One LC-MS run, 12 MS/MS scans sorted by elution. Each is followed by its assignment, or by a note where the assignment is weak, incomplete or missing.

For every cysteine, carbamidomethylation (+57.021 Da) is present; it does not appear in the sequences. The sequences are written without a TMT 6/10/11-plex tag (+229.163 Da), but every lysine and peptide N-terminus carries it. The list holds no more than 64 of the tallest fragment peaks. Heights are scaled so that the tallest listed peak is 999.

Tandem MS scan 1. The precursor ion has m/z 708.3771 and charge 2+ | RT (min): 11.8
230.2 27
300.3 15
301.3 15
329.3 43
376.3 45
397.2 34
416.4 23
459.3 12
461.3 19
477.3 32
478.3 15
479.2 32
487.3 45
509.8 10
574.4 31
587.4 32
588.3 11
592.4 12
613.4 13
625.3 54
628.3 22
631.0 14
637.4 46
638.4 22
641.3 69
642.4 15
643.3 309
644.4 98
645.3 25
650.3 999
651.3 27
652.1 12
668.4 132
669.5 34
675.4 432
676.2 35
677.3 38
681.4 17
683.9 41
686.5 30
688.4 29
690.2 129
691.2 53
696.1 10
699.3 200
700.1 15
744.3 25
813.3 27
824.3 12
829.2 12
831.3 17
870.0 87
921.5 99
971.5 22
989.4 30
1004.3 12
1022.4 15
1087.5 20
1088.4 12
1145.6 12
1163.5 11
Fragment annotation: y1+ +K (376.3) | y2+ +T (477.3) | y4+ +PT (675.4) | y8+ (1087.5) | b1+ +V (329.3) | b3+ +SA (487.3) | b4+ +S (574.4) | y5-H3PO4+ (744.3) | y8-H3PO4+ (989.4) | b5-H3PO4+ (643.3) | b7-H2O+ (921.5) | parent-H2O++ (699.3) | b5-H3PO4+ isotope (644.4) | y4+ isotope (676.2) | y8+ isotope (1088.4)
Shortlist:
1. VSASS(ph)PTTK, probability 98%
Cleavages seen: 6 of 8
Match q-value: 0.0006
Protein: PHD finger protein 20 (PHF20, Q9BVI0)
Position in protein: 515-523

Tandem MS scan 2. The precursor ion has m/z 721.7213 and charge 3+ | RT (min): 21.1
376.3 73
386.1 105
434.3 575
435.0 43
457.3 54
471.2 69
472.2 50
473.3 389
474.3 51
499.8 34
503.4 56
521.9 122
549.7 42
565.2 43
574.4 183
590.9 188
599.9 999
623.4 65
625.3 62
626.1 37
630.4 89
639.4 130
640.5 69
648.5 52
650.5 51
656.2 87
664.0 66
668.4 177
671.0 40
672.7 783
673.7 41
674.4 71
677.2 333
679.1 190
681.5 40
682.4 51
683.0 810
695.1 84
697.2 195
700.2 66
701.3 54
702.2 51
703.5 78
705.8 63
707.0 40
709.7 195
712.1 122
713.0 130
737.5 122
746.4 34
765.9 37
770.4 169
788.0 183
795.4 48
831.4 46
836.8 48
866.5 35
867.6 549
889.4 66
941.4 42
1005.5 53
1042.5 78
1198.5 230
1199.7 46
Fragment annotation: y1+ +K (376.3) | y2+ +P (473.3) | y3+ +T (574.4) | y5+ +PV (770.4) | y6+ +P (867.6) | y6++ (434.3) | y11++ (712.1) | y15++ (889.4) | b8+ (1042.5) | b8++ (521.9) | b13++ (795.4) | b10-H3PO4+ (1198.5) | b10-H3PO4++ (599.9) | b11-H3PO4++ (648.5) | b11++ or b12-H3PO4++ (697.2) | y2+ isotope (474.3)
Shortlist:
1. RPGNSTVTSS(ph)PPVTPK, probability 95%
Cleavages seen: 8 of 15
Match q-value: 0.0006
Protein: Treslin (TICRR, Q7Z2Z1)
Position in protein: 1294-1309

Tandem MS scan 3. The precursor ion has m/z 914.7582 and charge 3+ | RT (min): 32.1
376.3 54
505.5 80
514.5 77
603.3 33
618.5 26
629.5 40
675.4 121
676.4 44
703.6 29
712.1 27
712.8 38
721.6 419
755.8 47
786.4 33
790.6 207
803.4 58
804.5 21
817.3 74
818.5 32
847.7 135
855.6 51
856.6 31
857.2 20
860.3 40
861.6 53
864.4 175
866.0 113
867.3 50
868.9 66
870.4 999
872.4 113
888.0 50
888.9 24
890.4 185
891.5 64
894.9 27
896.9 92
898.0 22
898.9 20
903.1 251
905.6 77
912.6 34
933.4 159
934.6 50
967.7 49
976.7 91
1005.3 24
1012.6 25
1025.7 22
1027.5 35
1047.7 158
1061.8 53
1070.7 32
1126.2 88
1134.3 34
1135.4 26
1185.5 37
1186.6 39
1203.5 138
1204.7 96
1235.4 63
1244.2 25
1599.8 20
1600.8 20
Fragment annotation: y1+ +K (376.3) | y3+ +LE (618.5) | y4+ +G (675.4) | y5+ +Q (803.4) | y6+ +S (890.4) | y7+ +H (1027.5) | y11++ (721.6) | b3+ +MLE (603.3) | b6+ +NTD (933.4) | y5-NH3+ (786.4) | y6-H2O+ (872.4) | y12-H3PO4++ (755.8) | y18-H2O++ (1126.2) | b9-H3PO4+ (1203.5) | y14-NH3++ or y14-H2O++ (896.9) | y4+ isotope (676.4) | y5+ isotope (804.5) | y6+ isotope (891.5) | b6+ isotope (934.6) | b9-H3PO4+ isotope (1204.7)
Shortlist:
1. MLENTDNSS(ph)PSTEHSQGLEK, probability 80%
2. MLENTDNSSPS(ph)TEHSQGLEK, probability 15%
Protein: Zinc finger CCCH-type antiviral protein 1-like (ZC3HAV1L, Q96H79)
Position in protein: 249-268

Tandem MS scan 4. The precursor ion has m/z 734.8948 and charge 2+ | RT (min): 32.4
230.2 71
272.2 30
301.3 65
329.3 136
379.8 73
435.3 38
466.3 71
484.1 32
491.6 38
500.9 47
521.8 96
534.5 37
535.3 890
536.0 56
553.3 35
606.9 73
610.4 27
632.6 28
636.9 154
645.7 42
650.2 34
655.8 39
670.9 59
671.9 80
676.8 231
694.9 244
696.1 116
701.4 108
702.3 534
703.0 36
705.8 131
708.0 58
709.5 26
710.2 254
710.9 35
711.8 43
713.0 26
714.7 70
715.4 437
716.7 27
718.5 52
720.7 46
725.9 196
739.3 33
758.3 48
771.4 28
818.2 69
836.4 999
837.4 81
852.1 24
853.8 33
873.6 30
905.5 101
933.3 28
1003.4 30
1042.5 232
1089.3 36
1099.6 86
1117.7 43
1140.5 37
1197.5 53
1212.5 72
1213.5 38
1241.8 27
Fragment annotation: y2+ +PR (272.2) | y7+ (739.3) | y8+ +P (836.4) | y9+ +S(ph) (1003.4) | y10+ +H (1140.5) | b1+ +V (329.3) | y9-H3PO4+ (905.5) | y10-H3PO4+ (1042.5) | y10-H3PO4++ (521.8) | b3-H3PO4+ (535.3) | b8-H3PO4++ (500.9) | b9-H3PO4+ (1099.6) | a1+ (301.3) | a4+ (702.3) | parent-H2O++ (725.9) | y8+ isotope (837.4)
Shortlist:
1. VHS(ph)PPASLVPR, probability 98%
Cleavages seen: 5 of 10
Protein: Mini-chromosome maintenance complex-binding protein (MCMBP, Q9BTE3)
Position in protein: 296-306

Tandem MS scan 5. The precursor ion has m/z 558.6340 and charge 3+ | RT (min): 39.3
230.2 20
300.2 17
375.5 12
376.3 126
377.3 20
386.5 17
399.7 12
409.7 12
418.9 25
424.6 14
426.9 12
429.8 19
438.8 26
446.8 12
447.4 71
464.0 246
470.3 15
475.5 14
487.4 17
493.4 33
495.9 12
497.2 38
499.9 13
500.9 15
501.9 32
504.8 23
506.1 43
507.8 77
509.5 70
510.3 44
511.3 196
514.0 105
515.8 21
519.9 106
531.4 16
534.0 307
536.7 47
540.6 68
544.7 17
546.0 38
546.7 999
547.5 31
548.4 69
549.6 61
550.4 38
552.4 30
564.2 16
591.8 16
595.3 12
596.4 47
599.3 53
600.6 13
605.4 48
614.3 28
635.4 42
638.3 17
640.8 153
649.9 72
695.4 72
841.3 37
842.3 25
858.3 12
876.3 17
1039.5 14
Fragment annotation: y1+ +K (376.3) | y2+ +A (447.4) | y3+ +T (548.4) | y4+ +S (635.4) | b6++ (438.8) | b7++ +Y (519.9) | b9++ +ST (614.3) | b10++ +A (649.9) | b3-H3PO4+ (497.2) | b7-H2O++ (511.3) | b9-H2O++ (605.4) | b10-H2O++ (640.8) | y1+ isotope (377.3)
Shortlist:
1. ALT(ph)PPSYSTAK, probability 90%
Cleavages seen: 5 of 10
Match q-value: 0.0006
Protein: Fidgetin (FIGN, Q5HY92)
Position in protein: 398-408

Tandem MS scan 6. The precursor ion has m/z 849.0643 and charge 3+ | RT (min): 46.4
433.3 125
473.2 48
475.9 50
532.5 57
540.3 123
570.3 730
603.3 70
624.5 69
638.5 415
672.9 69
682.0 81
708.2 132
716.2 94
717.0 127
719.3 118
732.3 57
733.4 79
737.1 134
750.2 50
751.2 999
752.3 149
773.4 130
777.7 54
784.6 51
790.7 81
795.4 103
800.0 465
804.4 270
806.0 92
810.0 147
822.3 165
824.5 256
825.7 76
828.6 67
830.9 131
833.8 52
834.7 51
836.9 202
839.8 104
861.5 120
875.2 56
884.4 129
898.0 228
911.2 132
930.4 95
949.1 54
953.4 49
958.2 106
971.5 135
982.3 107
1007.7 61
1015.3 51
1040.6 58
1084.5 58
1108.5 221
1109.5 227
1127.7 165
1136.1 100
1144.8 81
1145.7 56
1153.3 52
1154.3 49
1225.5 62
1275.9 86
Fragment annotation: y5+ (473.2) | y6+ +P (570.3) | y7+ +S(ph) (737.1) | y8+ +S (824.5) | y9+ +S (911.2) | y10+ +A (982.3) | y18++ (898.0) | b4+ (638.5) | b5+ +I (751.2) | b15++ (861.5) | y10-H3PO4+ (884.4) | y12-H3PO4+ (1084.5) | y20-H3PO4++ (949.1) | b5-H2O+ (733.4) | b12-H2O++ (717.0) | b13-H2O++ (773.4) | y15++ or y7-H2O+ (719.3) | b8+ or b21-H3PO4++ (1108.5) | b5+ isotope (752.3)
Shortlist:
1. SM(ox)SSIPPYPASSLASSS(ph)PPGSGR, probability 90%
2. SM(ox)SSIPPYPASSLASS(ph)SPPGSGR, probability 5%
Cleavages seen: 8 of 22
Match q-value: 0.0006
Protein: Liprin-alpha-1 (PPFIA1, Q13136)
Position in protein: 677-699

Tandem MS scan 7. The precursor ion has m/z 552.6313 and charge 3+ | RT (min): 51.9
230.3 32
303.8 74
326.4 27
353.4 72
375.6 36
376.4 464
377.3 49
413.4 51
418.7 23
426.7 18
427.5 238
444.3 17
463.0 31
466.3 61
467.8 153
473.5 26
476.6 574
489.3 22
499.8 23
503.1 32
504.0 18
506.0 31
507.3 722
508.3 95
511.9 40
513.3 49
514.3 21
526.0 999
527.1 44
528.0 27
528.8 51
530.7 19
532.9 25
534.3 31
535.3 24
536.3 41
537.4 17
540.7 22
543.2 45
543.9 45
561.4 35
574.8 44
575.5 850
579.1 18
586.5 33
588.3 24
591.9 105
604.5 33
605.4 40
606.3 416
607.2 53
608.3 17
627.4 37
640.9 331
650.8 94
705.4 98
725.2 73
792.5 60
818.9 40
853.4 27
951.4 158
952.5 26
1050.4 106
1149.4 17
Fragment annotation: y1+ +K (376.4) | y2+ +M (507.3) | y3+ +V (606.3) | y4+ +V (705.4) | y6++ +PE (466.3) | b2+ +TI (444.3) | b4+ +S(ph)N (725.2) | b6+ +PE (951.4) | b7+ +V (1050.4) | b7++ (526.0) | b8++ +V (575.5) | b9++ +M (640.9) | y2-H2O+ (489.3) | y3-H2O+ (588.3) | b3-H3PO4+ (513.3) | b4-H3PO4+ (627.4) | b6-H3PO4+ (853.4) | b6-H3PO4++ (427.5) | b9-H3PO4++ (591.9) | b6++ or b7-H3PO4++ (476.6) | y1+ isotope (377.3) | y2+ isotope (508.3) | y3+ isotope (607.2)
Shortlist:
1. TIS(ph)NPEVVMK, probability 95%
Cleavages seen: 6 of 9
Protein: Afadin (AFDN, P55196)
Position in protein: 214-223

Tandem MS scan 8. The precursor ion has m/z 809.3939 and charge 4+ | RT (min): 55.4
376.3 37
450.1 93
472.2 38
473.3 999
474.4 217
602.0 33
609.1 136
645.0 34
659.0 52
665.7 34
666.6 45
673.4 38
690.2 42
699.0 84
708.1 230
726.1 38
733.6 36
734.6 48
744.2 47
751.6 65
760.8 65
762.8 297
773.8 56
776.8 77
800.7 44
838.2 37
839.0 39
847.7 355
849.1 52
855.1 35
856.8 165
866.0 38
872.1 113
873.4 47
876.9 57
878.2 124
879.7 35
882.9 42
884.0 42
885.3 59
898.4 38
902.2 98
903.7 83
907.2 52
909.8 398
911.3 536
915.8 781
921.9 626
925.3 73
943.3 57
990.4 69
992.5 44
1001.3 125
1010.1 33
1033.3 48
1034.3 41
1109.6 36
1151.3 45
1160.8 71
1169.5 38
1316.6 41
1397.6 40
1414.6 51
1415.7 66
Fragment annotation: y1+ +K (376.3) | y2+ +P (473.3) | y4+ +SL (673.4) | y6+ +PQ (898.4) | y6++ (450.1) | y9++ +GCT (609.1) | y12++ +GSY (762.8) | y15++ +PTV (911.3) | b7+ (943.3) | b12+ (1414.6) | b15++ +PTV (856.8) | b18++ +GSY (1010.1) | y15-H2O++ (902.2) | b15-H2O++ (847.7) | y2+ isotope (474.4)
Shortlist:
1. TAS(ph)ISSSPSEGTPTVGSYGCTPQSLPK, probability 45%
2. TASISSS(ph)PSEGTPTVGSYGCTPQSLPK, probability 25%
3. T(ph)ASISSSPSEGTPTVGSYGCTPQSLPK, probability 10%
4. TASIS(ph)SSPSEGTPTVGSYGCTPQSLPK, probability 10%
Protein: La-related protein 1 (LARP1, Q6PKG0)
Position in protein: 845-871

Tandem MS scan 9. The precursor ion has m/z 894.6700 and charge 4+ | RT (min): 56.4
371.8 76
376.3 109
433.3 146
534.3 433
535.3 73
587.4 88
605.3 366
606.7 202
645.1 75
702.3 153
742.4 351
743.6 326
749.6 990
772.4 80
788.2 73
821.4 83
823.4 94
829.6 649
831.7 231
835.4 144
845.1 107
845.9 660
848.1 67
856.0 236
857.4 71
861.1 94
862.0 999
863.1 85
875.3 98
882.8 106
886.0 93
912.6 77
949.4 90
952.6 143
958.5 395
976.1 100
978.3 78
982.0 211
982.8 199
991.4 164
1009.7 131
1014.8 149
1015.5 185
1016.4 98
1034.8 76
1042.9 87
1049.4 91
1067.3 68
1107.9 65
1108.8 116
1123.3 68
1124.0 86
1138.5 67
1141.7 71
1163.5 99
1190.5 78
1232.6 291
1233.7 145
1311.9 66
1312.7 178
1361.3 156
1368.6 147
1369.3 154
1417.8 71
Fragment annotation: y1+ +K (376.3) | y2+ +G (433.3) | y3+ +T (534.3) | y4+ +A (605.3) | y5+ +H (742.4) | y5++ (371.8) | y12+++ (606.7) | y13+++ +D (645.1) | y16++ +PSE (1124.0) | y16+++ (749.6) | b3+ +DEI (587.4) | b4+ +D (702.3) | b6+ +EF (978.3) | b7+ +A (1049.4) | b8+ +N (1163.5) | b15++ (1123.3) | b19++ (1361.3) | b20++ +I (1417.8) | b9-H3PO4+ (1232.6) | b14-H3PO4++ (1009.7) | b16-H3PO4++ (1138.5) | b19-H3PO4++ (1311.9) | b20-H3PO4++ (1368.6) | b21+++ or y22-H2O+++ (991.4) | y3+ isotope (535.3) | b9-H3PO4+ isotope (1233.7)
Shortlist:
1. DEIDEFANS(ph)PSEDKEESMEIHATGK, probability 60%
2. DEIDEFANSPSEDKEES(ph)MEIHATGK, probability 20%
3. DEIDEFANSPS(ph)EDKEESMEIHATGK, probability 20%
Protein: Chromodomain-helicase-DNA-binding protein 7 (CHD7, Q9P2D1)
Position in protein: 1866-1890

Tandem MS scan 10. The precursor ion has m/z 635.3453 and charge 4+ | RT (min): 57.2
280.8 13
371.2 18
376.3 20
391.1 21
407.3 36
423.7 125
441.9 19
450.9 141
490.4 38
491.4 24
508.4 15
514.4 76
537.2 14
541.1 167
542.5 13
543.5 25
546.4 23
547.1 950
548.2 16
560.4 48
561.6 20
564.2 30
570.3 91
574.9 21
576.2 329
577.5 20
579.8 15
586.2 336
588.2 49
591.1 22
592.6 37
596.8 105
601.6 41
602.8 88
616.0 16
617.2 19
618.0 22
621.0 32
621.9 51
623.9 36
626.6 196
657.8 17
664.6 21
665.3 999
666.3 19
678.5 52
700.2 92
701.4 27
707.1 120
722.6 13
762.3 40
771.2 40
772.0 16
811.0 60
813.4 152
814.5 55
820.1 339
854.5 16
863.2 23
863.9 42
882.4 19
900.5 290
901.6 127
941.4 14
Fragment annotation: y3+ +PSK (560.4) | y8++ (678.5) | y9++ +G (707.1) | y11++ +PE (820.1) | y11+++ (547.1) | y12+++ +S (576.2) | b4+ (700.2) | b5+ +L (813.4) | b6+ +S (900.5) | b4+ isotope (701.4) | b6+ isotope (901.6)
Shortlist:
1. IEEVLSPEGS(ph)PSKSPSK, probability 45%
2. IEEVLSPEGSPSKS(ph)PSK, probability 40%
3. IEEVLSPEGSPS(ph)KSPSK, probability 10%
Protein: Gamma-adducin (ADD3, Q9UEY8)
Position in protein: 668-684

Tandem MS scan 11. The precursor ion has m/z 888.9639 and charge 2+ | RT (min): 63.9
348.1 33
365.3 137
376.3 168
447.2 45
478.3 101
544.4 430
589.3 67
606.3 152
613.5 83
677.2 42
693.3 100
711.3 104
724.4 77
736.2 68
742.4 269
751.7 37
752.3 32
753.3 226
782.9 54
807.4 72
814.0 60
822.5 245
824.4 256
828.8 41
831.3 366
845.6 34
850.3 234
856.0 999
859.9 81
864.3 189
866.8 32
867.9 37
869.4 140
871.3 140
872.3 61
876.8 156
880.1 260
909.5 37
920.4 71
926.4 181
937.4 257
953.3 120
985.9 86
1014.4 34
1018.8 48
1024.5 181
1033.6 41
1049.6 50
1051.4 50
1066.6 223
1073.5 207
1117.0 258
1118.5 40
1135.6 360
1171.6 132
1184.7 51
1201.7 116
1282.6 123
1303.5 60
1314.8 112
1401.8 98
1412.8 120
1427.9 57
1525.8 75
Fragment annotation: y1+ +K (376.3) | y2+ +A (447.2) | y3+ +P (544.4) | y4+ +S(ph) (711.3) | y6+ +EP (937.4) | b8+ (1066.6) | b11+ +S(ph)PA (1401.8) | y4-H3PO4+ (613.5) | y4-H2O+ (693.3) | y6-NH3+ (920.4) | y8-H3PO4+ (1024.5) | b6-H2O+ (822.5) | b8-NH3+ (1049.6) | b9-H3PO4+ (1135.6) | b11-H3PO4+ (1303.5) | parent-H2O++ (880.1)
Shortlist:
1. TQPVQGEPS(ph)PAK, probability 25%
2. T(ph)QPVQGEPSAPK, probability 10%
3. TQPVQGEPS(ph)APK, probability 5%
4. PCT(ph)RLFSETK, probability 5%

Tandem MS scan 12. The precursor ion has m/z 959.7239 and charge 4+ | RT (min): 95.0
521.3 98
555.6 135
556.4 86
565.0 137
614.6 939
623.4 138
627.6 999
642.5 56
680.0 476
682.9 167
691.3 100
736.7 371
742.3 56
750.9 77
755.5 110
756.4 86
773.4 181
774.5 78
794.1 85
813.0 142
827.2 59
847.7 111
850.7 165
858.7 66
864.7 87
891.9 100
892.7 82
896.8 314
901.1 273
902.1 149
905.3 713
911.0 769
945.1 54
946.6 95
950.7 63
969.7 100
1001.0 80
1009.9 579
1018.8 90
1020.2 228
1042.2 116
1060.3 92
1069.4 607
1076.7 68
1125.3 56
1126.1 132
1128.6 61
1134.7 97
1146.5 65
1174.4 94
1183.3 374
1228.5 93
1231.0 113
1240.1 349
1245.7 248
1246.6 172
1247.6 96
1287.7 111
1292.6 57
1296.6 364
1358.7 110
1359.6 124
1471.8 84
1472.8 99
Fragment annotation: y4+ (742.3) | y7++ +SLV (521.3) | y10++ +QPD (691.3) | y12++ +NE (813.0) | y15++ +EDS(ph) (1018.8) | y16++ +T (1069.4) | y17+++ +L (750.9) | y18++ +D (1183.3) | y20+++ +II (864.7) | b5+ (773.4) | b9+ (1146.5) | b10+ +V (1245.7) | b11+ +I (1358.7) | b12+ +I (1471.8) | b15++ +DLT (901.1) | b21++ (1292.6) | y16-H3PO4++ (1020.2) | y17-H3PO4++ (1076.7) | b4-H2O+ (642.5) | b9-H2O+ (1128.6) | y3+ or y9++ (627.6) | b20++ or b10-NH3+ (1228.5) | y20++ or y21-H3PO4++ (1296.6) | b5+ isotope (774.5) | b10+ isotope (1246.6)
Shortlist:
1. IETSIGQSTVIIDLTEDS(ph)NEQPDSLVDHNK, probability 90%
2. IETSIGQSTVIIDLTEDSNEQPDS(ph)LVDHNK, probability 5%
Cleavages seen: 13 of 29
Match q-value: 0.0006
Protein: Chromatin assembly factor 1 subunit A (CHAF1A, Q13111)
Position in protein: 106-135

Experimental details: The material is from Homo sapiens. Nuclear/cytosolic fractionation; LysC/trypsin digestion, TMT labelling and pooling, Fe-NTA phosphopeptide enrichment, high-pH reversed-phase fractionation (6 fractions); nanoLC on Accucore150 C18, Orbitrap Fusion Lumos, SPS-MS3 TMT. Recorded for this sample: strain: HEK293T; material: cells; extract: phosphopeptide enrichment (Fe-NTA); fraction: 6. enzyme=trypsin. Fragment spectra were generated by CID and measured on Orbitrap Fusion Lumos. Fragment masses are of low resolution, good to about 0.5 m/z.